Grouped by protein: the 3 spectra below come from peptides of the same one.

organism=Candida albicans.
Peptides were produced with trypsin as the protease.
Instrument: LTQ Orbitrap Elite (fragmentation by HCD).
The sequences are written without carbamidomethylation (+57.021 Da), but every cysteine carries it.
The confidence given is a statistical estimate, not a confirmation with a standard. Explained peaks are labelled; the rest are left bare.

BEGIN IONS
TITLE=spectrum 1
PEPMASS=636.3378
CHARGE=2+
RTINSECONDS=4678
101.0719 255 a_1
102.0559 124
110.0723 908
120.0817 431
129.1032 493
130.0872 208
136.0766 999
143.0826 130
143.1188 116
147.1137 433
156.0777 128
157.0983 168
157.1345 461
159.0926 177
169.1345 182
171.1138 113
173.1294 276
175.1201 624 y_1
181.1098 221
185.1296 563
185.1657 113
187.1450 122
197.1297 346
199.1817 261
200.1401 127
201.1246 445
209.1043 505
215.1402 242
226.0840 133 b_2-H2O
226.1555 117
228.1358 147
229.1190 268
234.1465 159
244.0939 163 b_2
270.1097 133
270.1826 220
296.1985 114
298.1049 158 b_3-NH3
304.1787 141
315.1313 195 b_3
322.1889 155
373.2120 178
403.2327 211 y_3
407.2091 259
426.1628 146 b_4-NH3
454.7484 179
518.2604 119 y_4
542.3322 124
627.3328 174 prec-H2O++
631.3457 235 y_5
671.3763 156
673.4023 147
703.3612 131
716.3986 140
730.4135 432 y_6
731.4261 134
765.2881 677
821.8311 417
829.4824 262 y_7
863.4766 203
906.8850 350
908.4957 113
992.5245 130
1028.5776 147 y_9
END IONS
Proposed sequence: QDAQVVLDLDR
Certainty: 0.99

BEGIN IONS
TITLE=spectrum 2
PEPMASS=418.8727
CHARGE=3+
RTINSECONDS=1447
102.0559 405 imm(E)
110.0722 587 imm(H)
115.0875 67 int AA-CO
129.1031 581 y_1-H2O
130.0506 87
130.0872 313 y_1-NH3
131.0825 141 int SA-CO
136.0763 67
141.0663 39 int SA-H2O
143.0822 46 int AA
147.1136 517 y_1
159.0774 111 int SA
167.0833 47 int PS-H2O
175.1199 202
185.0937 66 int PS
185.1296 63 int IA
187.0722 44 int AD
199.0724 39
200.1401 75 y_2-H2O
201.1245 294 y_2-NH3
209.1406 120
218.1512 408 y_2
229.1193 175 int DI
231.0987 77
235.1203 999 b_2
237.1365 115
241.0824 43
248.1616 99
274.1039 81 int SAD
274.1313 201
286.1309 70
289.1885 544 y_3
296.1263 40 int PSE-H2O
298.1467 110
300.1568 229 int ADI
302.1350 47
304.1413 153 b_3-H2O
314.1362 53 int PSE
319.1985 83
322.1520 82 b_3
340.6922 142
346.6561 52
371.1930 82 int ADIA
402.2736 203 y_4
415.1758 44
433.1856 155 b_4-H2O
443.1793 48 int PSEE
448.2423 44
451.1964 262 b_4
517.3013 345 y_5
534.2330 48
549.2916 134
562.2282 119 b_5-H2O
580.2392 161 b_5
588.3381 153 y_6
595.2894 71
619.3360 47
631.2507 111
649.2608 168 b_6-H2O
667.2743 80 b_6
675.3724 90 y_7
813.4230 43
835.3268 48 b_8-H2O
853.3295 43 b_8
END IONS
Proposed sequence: HPSEESADIAAK
Certainty: 0.99

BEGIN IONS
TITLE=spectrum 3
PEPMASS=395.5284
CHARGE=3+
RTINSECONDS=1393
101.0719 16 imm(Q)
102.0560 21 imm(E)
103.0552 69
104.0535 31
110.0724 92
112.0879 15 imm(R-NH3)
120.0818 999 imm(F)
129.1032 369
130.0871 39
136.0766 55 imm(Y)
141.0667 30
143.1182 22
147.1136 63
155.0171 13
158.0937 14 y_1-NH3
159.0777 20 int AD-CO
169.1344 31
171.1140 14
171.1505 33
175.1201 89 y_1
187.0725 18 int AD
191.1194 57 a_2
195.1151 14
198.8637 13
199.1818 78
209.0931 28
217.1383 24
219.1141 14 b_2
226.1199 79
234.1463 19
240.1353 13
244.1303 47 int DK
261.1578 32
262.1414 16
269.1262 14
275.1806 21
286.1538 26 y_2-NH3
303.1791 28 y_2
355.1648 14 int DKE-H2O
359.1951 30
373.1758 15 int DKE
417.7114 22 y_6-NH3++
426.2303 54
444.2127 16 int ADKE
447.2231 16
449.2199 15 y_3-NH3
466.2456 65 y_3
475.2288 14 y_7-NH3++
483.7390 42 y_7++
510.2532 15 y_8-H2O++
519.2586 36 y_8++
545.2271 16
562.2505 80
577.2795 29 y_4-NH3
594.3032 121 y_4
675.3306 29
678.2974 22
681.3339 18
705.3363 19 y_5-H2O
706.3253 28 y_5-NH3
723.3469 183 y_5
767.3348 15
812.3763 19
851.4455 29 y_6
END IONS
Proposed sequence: FADKEQYQR
Certainty: 0.99

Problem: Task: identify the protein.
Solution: Pyrimidine-specific carbamoyl phosphate synthase-aspartate carbamoyl transferase (URA2, A0A1D8PTD1).